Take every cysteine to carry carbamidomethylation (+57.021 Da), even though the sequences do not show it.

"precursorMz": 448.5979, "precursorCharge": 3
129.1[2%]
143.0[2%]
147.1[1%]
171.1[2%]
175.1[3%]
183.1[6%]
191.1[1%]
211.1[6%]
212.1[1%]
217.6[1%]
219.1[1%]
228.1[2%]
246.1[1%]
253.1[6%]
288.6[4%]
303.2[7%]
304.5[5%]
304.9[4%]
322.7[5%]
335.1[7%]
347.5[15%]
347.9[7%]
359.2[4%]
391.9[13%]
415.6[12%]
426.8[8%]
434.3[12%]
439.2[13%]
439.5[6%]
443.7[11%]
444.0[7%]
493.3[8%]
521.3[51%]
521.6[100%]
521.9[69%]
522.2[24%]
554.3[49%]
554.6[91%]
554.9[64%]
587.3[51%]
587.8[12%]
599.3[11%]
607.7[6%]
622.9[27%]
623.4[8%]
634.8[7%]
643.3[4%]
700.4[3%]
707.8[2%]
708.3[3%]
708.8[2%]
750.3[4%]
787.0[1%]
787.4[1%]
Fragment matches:
mz,ion
359.2,y3
587.3,y5
700.4,y6
587.8,y11^2
391.9,y11^3
622.9,y12^2
415.6,y12^3
183.1,b4^2
322.7,b7^2
493.3,b10^2
599.3,b12^2
129.1,y1-H2O
Candidate: VAGHAAHILDIVK [0.90]
Mods: none
Error: -0.2 ppm
Share of listed intensity explained: 20%
Order taken from the database: G3-H4, A5-H7, L9-D10, I11-V12

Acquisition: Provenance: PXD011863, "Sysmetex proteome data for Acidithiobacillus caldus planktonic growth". Species: Acidithiobacillus caldus. Proteolysis was carried out with trypsin. Analysis was carried out on LTQ Orbitrap Elite. Fragment tolerance: 0.5 m/z.